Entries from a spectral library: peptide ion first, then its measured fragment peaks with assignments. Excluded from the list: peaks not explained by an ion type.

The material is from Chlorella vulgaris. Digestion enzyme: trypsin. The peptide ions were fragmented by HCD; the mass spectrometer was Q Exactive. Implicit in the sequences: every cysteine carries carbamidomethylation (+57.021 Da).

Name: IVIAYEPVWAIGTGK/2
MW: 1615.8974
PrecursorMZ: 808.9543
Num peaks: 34
102.055 8 imm E
129.103 18 y1-H2O
130.086 8 y1-NH3
136.075 58 imm Y
147.113 11 y1
157.133 11 internal-IA-CO
159.092 11 imm W
169.133 10 internal-PV-CO
185.129 16 internal-IA
185.165 78 a2
197.128 20 internal-PV
207.112 12 internal-AY-CO
213.159 100 b2
235.106 15 internal-AY
242.149 9 internal-AIG
284.196 11 internal-VIA
293.113 10 internal-YE
305.180 7 y3
326.243 26 b3
348.192 13 internal-IAY
362.203 21 y4
364.152 9 internal-AYE
383.207 8 internal-PVW
397.281 12 b4
454.245 24 internal-PVWA
475.288 26 y5
477.233 12 internal-IAYE
546.329 21 y6
732.404 19 y7
928.524 55 y9
1057.565 17 y10
1220.633 17 y11
1221.634 17 y11 iso1
1291.667 18 y12
Confidence in the match: firm, 99%

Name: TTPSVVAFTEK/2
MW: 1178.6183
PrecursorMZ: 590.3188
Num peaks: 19
102.055 24 imm E
120.081 62 imm F
129.102 88 y1-H2O
130.086 89 y1-NH3
147.113 100 y1
175.106 39 a2
185.092 37 b2-H2O
203.102 34 b2
258.145 21 y2-H2O
266.150 24 internal-PSV-H2O
284.160 21 internal-PSV
377.203 16 y3
489.269 32 y9 2+
524.270 18 y4
595.309 29 y5
694.378 43 y6
793.440 17 y7
880.478 37 y8
977.529 33 y9
Confidence in the match: firm, 99%

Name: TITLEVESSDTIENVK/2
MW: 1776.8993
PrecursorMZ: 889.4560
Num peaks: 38
102.055 8 imm E
129.102 13 y1-H2O
130.086 7 y1-NH3
147.112 14 y1
187.144 100 a2
197.129 9 b2-H2O
201.123 10 internal-EV-CO
215.139 68 b2
217.081 4 internal-ES
229.116 9 internal-EV
243.133 10 internal-LE
244.093 8 internal-EN
246.181 5 y2
298.175 32 b3-H2O
316.186 30 b3
326.171 5 internal-TLE-H2O
342.201 3 internal-LEV
343.160 3 internal-ENV
343.199 3 y3-NH3
344.180 21 internal-TLE
357.176 5 internal-IEN
360.224 13 y3
411.261 14 b4-H2O
471.255 3 y4-H2O
489.267 17 y4
540.302 10 b5-H2O
558.311 7 b5
602.349 7 y5
703.396 12 y6
905.459 12 y8
992.488 25 y9
1103.514 6 y10-H2O
1104.506 7 y10-NH3
1121.533 32 y10
1220.601 25 y11
1331.618 3 y12-H2O
1349.647 16 y12
1462.723 9 y13
Confidence in the match: firm, 99%